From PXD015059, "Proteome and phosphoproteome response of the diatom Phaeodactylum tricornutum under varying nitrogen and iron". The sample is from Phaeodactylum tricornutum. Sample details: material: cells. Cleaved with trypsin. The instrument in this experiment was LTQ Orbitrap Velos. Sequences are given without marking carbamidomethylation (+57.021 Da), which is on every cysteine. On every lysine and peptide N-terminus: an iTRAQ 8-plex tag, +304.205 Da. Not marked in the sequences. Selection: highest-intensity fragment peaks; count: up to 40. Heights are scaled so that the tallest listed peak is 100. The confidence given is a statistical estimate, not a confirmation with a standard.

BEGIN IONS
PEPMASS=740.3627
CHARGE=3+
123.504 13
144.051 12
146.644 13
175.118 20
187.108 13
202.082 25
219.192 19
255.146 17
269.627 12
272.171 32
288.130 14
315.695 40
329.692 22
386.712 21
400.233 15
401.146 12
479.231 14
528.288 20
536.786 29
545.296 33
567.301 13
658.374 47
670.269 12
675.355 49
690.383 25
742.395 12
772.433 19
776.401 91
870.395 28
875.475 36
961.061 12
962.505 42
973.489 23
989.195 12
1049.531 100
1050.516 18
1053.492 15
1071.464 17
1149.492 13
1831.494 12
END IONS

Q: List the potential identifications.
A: GNS[Phospho]INSNVSSVTFQQPR (near certain)

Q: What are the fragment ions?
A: y1 = 175.118 | y2 = 272.171 | y3 = 400.233 | y4 = 528.288 | y5 = 675.355 | y6 = 776.401 | y7 = 875.475 | y8 = 962.505 | y9 = 1049.531 | b5 = 870.395 | b7 = 1071.464 | y2-NH3 = 255.146 | b3-H3PO4 = 545.296 | b4-H3PO4 = 658.374 | b5-H3PO4 = 772.433 | b7-H3PO4 = 973.489 | int(VS) = 187.108 | int(NS) = 202.082

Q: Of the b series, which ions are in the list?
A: b5 and b7.

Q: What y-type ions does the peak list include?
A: y1, y2, y3, y4, y5, y6, y7, y8 and y9.